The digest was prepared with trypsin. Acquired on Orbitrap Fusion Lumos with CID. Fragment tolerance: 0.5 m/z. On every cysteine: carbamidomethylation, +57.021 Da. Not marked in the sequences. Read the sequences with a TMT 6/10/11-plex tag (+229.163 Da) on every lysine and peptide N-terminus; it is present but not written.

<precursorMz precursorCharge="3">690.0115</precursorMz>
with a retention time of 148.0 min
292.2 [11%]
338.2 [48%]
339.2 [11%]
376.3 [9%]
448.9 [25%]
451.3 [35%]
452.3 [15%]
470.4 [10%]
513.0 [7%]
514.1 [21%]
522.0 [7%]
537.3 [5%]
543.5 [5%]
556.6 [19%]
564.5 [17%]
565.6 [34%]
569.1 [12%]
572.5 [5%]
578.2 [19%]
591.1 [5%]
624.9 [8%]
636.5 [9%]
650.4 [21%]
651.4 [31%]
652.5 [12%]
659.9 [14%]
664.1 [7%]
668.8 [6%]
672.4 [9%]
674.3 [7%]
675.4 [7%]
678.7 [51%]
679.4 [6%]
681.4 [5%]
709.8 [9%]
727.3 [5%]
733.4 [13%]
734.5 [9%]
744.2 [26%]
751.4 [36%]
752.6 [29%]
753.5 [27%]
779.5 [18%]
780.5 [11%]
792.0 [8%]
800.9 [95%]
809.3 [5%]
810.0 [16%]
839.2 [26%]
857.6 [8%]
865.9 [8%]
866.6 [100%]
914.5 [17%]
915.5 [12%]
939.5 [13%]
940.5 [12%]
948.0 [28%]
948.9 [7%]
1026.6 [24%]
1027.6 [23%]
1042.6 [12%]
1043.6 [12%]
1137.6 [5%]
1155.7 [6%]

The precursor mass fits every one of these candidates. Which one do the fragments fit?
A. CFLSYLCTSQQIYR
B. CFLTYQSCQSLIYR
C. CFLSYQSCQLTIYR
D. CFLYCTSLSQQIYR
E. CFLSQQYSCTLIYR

B fits best.

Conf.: near certain
Marked peaks: y2 338.2, y3 451.3, y7^2 470.4, y8^2 514.1, b2 537.3, y4 564.5, b7^2 565.6, y9^2 578.2, b8-H2O^2 636.5, b3 650.4, y5 651.4, y5 13C 652.5, b4-H2O 733.4, b4 751.4, y6 779.5, y6 13C 780.5, b12^2 865.9, b5 914.5, b5 13C 915.5, y7 939.5, y8 1026.6, b6 1042.6, y9-NH3 1137.6